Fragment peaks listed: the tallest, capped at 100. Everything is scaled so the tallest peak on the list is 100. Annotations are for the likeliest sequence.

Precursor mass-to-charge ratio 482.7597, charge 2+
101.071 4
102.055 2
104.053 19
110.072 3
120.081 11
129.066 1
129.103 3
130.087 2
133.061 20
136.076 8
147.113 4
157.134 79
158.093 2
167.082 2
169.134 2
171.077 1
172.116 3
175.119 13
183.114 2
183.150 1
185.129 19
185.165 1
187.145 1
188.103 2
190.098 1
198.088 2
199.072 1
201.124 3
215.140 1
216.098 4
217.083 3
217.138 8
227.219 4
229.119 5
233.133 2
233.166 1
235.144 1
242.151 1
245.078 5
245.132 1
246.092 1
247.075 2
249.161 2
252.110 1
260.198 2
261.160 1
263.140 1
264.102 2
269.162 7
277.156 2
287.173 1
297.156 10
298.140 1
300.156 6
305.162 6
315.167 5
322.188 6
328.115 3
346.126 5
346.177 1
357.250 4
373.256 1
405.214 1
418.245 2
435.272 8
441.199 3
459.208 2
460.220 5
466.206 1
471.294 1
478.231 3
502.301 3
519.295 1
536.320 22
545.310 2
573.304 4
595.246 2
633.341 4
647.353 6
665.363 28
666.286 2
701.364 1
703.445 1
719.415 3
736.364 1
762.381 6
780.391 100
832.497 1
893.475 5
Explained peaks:
102.06: immonium E
120.08: immonium F
157.13: a2
158.09: y1-NH3
175.12: y1
185.13: b2
187.15: internal TL-CO
201.12: internal LD-CO
215.14: internal TL
217.08: internal DE-CO
229.12: internal LD
233.17: internal LF-CO
245.08: internal DE
261.16: internal LF
300.16: b3
305.16: y2-NH3
322.19: y2
328.12: internal DET-H2O
346.13: internal DET
418.25: y3-NH3
435.27: y3
459.21: internal LDET
519.30: y4-NH3
536.32: y4
647.35: y5-H2O
665.36: y5
762.38: y6-H2O
780.39: y6
893.48: y7
Best hit: ALDETLFR
Confidence: 99%
Mods: none
From protein: Embryonic polyadenylate-binding protein 2 isoform X1 (pabpn1l, A0A8M9QC75)
Residues: 96-103
Protein's organism: Danio rerio
Observed mass: 963.505 Da
Cleavage: one end was not made by the enzyme
Order not fixed by the main ion series: none

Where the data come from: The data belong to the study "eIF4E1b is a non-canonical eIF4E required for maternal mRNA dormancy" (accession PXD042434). The sample was obtained from Danio rerio. The peptides result from digestion with trypsin. Dissociation method: HCD.